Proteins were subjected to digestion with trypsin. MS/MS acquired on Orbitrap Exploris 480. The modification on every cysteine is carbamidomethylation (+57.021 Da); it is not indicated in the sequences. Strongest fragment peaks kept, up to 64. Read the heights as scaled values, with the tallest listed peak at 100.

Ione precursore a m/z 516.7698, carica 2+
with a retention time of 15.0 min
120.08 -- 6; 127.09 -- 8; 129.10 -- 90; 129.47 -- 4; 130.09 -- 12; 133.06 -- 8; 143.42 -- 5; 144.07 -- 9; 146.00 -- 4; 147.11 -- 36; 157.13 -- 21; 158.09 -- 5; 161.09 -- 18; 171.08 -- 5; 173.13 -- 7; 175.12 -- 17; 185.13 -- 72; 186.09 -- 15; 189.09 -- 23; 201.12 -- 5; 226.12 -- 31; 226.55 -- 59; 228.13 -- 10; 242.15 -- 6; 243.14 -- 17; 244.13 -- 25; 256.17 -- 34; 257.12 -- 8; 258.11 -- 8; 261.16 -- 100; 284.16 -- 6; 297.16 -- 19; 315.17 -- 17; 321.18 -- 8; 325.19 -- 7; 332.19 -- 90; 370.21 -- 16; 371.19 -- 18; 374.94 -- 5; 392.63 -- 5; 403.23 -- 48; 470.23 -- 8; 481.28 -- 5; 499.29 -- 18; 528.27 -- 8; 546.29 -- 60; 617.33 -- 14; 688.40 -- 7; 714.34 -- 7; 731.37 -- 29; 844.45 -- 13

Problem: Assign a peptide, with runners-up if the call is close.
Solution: {"TSINAPGASSK": "high"}

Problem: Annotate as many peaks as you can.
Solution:
- 129.10: y1-H2O
- 130.09: y1-NH3
- 147.11: y1
- 161.09: a2
- 171.08: b2-H2O
- 189.09: b2
- 226.12: internal-APG
- 284.16: b3-H2O
- 297.16: internal-APGA
- 315.17: internal-SIN
- 321.18: y3
- 528.27: y6-H2O
- 546.29: y6
- 617.33: y7
- 714.34: y8-NH3
- 731.37: y8
- 844.45: y9

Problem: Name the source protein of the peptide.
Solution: Actin-like ATPase domain-containing protein (FOMPIDRAFT_1134789, S8DL27, Fomitopsis schrenkii), residues 371 to 381.

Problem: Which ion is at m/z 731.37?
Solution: The ion y8 gives the peak at m/z 731.37; it corresponds to the last 8 residues (NAPGASSK), charge 1+.

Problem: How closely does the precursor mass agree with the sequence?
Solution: Taking 516.7696 as the calculated m/z, the error equals +0.3 ppm.